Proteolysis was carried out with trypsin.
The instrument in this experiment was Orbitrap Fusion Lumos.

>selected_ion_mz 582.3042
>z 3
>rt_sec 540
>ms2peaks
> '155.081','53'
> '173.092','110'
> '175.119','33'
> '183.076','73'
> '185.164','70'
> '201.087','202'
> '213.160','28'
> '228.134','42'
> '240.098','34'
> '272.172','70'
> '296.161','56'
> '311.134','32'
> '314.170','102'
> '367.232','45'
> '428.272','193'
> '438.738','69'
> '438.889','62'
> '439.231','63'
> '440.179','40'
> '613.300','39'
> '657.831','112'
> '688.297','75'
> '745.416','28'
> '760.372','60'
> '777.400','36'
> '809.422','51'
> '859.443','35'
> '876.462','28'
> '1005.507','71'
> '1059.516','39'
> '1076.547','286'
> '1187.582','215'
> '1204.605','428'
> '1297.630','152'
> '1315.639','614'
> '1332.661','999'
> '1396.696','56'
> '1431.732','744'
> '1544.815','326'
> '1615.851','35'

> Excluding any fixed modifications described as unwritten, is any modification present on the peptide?
Modifications to report: none.

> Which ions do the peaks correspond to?
173.09	a2
175.12	y1
183.08	b2-18
185.16	internal LV-28
201.09	b2
213.16	internal LV
228.13	internal VQ
272.17	y2
296.16	b3-18
314.17	b3
428.27	y3
438.74	y7^2+
613.30	y5-17
657.83	y11-18^2+
760.37	y6-17
777.40	y6
859.44	y7-17
876.46	y7
1005.51	y8
1059.52	y9-17
1076.55	y9
1187.58	y10-17
1204.61	y10
1315.64	y11-17
1332.66	y11
1431.73	y12
1544.82	y13
1615.85	y14

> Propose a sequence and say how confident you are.
EALVQQAEVFSDRPR
Est. probability: 99%

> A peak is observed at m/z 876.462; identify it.
The peak at m/z 876.462 is assigned to y7, which represents the last 7 residues (VFSDRPR), charge 1+.